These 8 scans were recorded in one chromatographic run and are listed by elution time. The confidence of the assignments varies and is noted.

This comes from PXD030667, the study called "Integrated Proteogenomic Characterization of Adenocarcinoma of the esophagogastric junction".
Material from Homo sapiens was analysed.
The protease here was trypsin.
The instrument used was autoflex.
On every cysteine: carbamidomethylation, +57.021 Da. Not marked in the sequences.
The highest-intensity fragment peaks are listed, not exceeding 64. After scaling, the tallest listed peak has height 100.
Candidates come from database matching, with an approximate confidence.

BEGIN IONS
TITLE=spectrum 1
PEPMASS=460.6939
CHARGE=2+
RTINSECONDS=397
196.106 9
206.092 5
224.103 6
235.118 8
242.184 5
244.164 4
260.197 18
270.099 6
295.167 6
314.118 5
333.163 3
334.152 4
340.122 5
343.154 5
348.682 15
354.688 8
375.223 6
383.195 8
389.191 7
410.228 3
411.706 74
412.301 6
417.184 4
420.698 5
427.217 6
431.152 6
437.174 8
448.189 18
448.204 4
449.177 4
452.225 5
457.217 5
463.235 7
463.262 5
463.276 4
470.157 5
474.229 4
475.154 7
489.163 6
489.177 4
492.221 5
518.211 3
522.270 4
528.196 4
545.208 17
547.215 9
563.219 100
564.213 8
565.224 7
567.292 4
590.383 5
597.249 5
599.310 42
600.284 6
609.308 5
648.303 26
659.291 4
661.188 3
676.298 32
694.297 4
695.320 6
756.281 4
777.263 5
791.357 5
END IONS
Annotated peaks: [(260.197, "y2 +LK"), (375.223, "y3 +D"), (599.310, "y5 +HS"), (348.682, "y6++ +P"), (661.188, "b6"), (242.184, "y2-H2O"), (383.195, "y7-H3PO4++"), (224.103, "b3-H3PO4"), (448.189, "b5-H3PO4"), (563.219, "b6-H3PO4"), (676.298, "b7-H3PO4"), (756.281, "b7-H2O"), (411.706, "precursor-H3PO4++"), (235.118, "int PH"), (340.122, "int HSD"), (437.174, "int PHSD")]
Peptide call: GS[Phospho]PHSDLK (secure, 99%)
Error: -7.4 ppm
Bonds covered: 4 of 7
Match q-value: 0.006

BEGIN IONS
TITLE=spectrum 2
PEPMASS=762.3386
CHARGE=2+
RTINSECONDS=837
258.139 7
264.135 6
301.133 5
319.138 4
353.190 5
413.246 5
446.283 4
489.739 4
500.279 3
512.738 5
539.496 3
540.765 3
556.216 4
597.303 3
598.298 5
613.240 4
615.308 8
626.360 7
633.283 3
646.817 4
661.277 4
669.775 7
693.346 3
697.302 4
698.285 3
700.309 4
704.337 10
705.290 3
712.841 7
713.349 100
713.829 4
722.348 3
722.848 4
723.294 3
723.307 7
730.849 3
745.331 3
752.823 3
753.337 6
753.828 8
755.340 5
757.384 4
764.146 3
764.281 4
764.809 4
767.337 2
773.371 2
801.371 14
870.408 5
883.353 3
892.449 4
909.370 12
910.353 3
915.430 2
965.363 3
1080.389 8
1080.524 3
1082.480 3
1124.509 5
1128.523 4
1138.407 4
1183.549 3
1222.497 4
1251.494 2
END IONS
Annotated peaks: [(723.307, "y7"), (909.370, "y9 +GE"), (556.216, "y11++ +SD"), (613.240, "y13++ +GG"), (669.775, "y14++ +L"), (698.285, "y15++ +G"), (413.246, "b5"), (500.279, "b6 +S"), (615.308, "b7 +D"), (801.371, "b9 +GE"), (705.290, "y7-H2O"), (661.277, "y14-NH3++"), (597.303, "b7-H2O"), (773.371, "a9"), (713.349, "precursor-H3PO4++"), (753.337, "precursor-H2O++"), (753.828, "precursor-NH3++")]
Peptide call: KGLGGSDGEPASGS[Phospho]PK (uncertain, 60%); alternatively KGLGGSDGEPAS[Phospho]GSPK (outside chance, 25%)
Too few site-determining ions to place the modification firmly.

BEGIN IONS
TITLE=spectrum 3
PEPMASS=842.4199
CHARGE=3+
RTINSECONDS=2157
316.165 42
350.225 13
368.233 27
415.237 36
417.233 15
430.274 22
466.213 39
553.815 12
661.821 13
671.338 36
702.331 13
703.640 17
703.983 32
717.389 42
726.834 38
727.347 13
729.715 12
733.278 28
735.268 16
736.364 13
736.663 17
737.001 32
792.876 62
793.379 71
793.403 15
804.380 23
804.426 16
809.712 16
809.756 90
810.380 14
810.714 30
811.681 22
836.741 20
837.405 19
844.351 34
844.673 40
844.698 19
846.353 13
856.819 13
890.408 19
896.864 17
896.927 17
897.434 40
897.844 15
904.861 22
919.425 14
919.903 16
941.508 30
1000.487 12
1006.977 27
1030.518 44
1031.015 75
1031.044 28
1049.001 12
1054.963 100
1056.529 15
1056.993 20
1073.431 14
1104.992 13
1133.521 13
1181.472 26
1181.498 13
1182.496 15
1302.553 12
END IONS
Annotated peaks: [(430.274, "y4"), (941.508, "y9"), (1056.529, "y10 +D"), (1030.518, "y20++"), (466.213, "b3 +RKT[Phospho]"), (671.338, "b12++"), (792.876, "b14++ +QD"), (368.233, "b3-H3PO4"), (553.815, "b11-H3PO4++"), (896.927, "b16-H2O++"), (809.756, "precursor-H3PO4+++"), (836.741, "precursor-NH3+++"), (793.379, "b14++ isotope"), (1031.015, "y20++ isotope")]
Peptide call: RKT[Phospho]PEASAIGLHQDPELGDAALR (probable, 85%); alternatively RKTPEAS[Phospho]AIGLHQDPELGDAALR (outside chance, 5%)
Too few site-determining ions to place the modification firmly.
Error: -2.2 ppm
Bonds covered: 5 of 22
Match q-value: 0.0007

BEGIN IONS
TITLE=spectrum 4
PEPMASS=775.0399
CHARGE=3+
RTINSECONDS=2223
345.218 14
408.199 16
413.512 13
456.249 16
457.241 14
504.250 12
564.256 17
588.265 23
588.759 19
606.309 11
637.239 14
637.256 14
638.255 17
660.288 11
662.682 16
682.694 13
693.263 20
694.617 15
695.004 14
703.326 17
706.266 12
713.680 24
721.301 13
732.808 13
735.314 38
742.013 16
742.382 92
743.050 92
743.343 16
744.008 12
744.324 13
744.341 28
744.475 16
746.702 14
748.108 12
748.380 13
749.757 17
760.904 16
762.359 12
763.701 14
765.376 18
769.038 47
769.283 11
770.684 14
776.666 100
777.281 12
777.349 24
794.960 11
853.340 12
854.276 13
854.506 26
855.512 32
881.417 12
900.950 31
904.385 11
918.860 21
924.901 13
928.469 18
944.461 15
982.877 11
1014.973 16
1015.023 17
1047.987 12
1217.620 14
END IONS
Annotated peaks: [(345.218, "y3 +GLR"), (854.506, "y8"), (1217.620, "y11 +S[Phospho]PV"), (900.950, "y17++"), (944.461, "y18++ +S"), (713.680, "y21+++ +GGH"), (638.255, "b7"), (853.340, "b10 +GAS"), (637.256, "b13++ +PRS[Phospho]"), (735.314, "b15++ +PV"), (588.265, "b13-H3PO4++"), (742.382, "precursor-H3PO4+++"), (769.038, "precursor-H2O+++")]
Peptide call: SPGGHSDGASPRS[Phospho]PVPTTLPGLR (probable, 90%)
Error: -6.0 ppm
Bonds covered: 9 of 22
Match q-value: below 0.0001

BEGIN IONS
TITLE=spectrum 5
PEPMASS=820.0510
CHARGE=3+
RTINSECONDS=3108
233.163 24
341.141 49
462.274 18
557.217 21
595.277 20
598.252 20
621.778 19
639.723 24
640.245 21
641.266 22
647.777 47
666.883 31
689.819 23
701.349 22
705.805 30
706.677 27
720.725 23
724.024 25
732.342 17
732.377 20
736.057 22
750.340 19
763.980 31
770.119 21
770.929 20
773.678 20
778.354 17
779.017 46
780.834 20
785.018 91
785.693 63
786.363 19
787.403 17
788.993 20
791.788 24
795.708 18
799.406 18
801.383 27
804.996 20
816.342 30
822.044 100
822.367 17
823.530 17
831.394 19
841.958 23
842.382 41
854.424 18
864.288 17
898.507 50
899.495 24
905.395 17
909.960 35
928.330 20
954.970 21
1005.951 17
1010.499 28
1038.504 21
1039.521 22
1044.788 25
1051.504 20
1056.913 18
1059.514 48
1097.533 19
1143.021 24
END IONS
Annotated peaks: [(898.507, "y8"), (770.929, "y14++"), (909.960, "y16++ +PT[Phospho]"), (1059.514, "y19++ +PDS"), (341.141, "b4"), (640.245, "b7 +PDS"), (780.834, "b15++"), (787.403, "precursor-H3PO4+++")]
Peptide call: GPGEPDSPT[Phospho]PLHPPTPPILSTDR (uncertain, 40%); alternatively GPGEPDSPTPLHPPT[Phospho]PPILSTDR (outside chance, 15%); alternatively another sequence or form (uncertain, 45%)
Too few site-determining ions to place the modification firmly.

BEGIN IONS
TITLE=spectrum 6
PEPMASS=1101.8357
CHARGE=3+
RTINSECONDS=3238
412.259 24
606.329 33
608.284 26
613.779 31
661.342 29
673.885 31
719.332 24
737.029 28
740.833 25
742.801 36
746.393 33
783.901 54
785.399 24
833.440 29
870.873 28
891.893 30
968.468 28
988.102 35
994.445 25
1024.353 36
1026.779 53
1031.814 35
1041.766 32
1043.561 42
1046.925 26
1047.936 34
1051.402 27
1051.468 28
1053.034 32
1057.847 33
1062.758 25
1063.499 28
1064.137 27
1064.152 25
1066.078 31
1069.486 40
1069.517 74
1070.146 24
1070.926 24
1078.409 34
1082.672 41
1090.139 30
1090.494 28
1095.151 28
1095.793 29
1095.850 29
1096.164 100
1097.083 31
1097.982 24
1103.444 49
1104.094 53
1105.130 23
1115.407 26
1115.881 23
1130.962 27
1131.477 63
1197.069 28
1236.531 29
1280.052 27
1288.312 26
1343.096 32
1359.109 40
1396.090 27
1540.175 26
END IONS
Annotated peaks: [(746.393, "y6"), (833.440, "y7 +S"), (1043.561, "y9 +PL"), (606.329, "y11++ +PA"), (783.901, "y14++ +PEE"), (1359.109, "y24++"), (1064.137, "y29+++"), (1046.925, "b19++"), (1130.962, "b21++ +PA"), (1236.531, "y22-NH3++"), (1095.850, "precursor-H2O+++"), (1096.164, "precursor-NH3+++")]
Peptide call: LLGSSEDLS[Phospho]SDSESHLPEEPAPLSPQQAFR (outside chance, 15%); alternatively LLGSSEDLSS[Phospho]DSESHLPEEPAPLSPQQAFR (outside chance, 15%); alternatively LLGSSEDLSSDSES[Phospho]HLPEEPAPLSPQQAFR (outside chance, 10%); alternatively LLGSSEDLSSDS[Phospho]ESHLPEEPAPLSPQQAFR (outside chance, 10%); alternatively another sequence or form (uncertain, 50%)
Too few site-determining ions to place the modification firmly.

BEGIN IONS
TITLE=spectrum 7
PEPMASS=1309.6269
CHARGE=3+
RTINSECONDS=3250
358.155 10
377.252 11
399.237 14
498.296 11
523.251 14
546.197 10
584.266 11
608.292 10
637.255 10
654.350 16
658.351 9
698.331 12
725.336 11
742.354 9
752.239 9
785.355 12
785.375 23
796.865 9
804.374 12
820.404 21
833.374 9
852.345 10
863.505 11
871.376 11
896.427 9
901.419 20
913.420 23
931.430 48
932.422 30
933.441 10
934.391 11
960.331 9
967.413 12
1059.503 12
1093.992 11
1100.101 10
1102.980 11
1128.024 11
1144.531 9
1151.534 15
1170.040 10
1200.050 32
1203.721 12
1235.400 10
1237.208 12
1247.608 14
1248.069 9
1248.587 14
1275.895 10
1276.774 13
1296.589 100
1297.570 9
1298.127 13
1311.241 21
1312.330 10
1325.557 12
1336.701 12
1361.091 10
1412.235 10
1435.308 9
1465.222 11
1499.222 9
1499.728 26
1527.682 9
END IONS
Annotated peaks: [(1248.069, "y22++"), (1296.589, "y23++ +P"), (931.430, "b9"), (1093.992, "y19-NH3++"), (1247.608, "y23-H3PO4++"), (698.331, "b7-H2O"), (785.375, "b8-H2O"), (913.420, "b9-H2O"), (523.251, "int PPAQE")]
Peptide call: ALDEVTSSQPPPLPPPPPPAQETQEPS[Phospho]PILDSEETR (outside chance, 35%); alternatively ALDEVTSSQPPPLPPPPPPAQETQEPSPILDS[Phospho]EETR (outside chance, 20%); alternatively another sequence or form (uncertain, 45%)
Too few site-determining ions to place the modification firmly.

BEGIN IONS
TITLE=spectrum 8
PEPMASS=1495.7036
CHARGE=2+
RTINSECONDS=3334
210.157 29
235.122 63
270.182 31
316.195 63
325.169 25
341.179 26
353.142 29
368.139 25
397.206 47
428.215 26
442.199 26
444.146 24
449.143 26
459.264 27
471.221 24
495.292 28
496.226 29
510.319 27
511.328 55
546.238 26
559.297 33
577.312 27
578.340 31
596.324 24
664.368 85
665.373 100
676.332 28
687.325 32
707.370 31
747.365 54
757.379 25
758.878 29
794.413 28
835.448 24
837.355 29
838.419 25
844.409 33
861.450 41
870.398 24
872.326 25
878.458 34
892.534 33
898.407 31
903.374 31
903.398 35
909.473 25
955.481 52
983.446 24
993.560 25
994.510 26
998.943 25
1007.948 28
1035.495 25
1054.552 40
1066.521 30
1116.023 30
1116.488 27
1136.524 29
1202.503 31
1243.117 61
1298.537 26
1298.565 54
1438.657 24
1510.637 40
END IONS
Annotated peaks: [(1298.565, "y10"), (1510.637, "y12 +PD"), (993.560, "b10"), (707.370, "b7-NH3"), (1243.117, "b23-NH3++")]
Peptide call: VAQQPLSLVGCEVVPDPSPDHLYS[Phospho]FR (uncertain, 40%); alternatively VAQQPLSLVGCEVVPDPSPDHLY[Phospho]SFR (outside chance, 15%); alternatively VAQQPLSLVGCEVVPDPS[Phospho]PDHLYSFR (outside chance, 5%); alternatively another sequence or form (uncertain, 40%)
Too few site-determining ions to place the modification firmly.